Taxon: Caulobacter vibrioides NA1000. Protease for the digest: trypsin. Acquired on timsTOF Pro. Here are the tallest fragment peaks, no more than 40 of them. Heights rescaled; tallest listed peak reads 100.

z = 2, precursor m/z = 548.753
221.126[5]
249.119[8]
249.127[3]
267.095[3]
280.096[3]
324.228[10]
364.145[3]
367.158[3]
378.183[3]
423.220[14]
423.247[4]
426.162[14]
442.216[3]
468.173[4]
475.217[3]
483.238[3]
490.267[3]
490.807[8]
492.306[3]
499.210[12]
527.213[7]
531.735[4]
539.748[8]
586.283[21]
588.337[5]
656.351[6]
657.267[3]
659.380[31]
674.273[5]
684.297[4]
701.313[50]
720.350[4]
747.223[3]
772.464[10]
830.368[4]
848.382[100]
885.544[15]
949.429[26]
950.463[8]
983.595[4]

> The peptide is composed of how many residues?
Its length is 8 residues.

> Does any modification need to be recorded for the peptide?
No modification to report.

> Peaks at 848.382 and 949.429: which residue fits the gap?
With a residue mass of 101.048, threonine (T) matches the gap of 101.047.

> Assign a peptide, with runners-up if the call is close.
FTFDYFEK - very high, 99%

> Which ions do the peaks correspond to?
221.13 = a2; 249.13 = b2; 378.18 = b3-H2O; 423.22 = y3; 426.16 = internal-FDY; 475.22 = y7²⁺; 527.21 = internal-TFDY; 539.75 = precursor-H2O²⁺; 586.28 = y4; 674.27 = b5; 684.30 = y5-NH3; 701.31 = y5; 830.37 = y6-H2O; 848.38 = y6; 949.43 = y7

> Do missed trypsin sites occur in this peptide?
It has none.

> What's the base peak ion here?
m/z 848.382 is due to y6, that is, the last 6 residues (FDYFEK), charge 1+.

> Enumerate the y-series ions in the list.
y3, y4, y5, y6 and y7.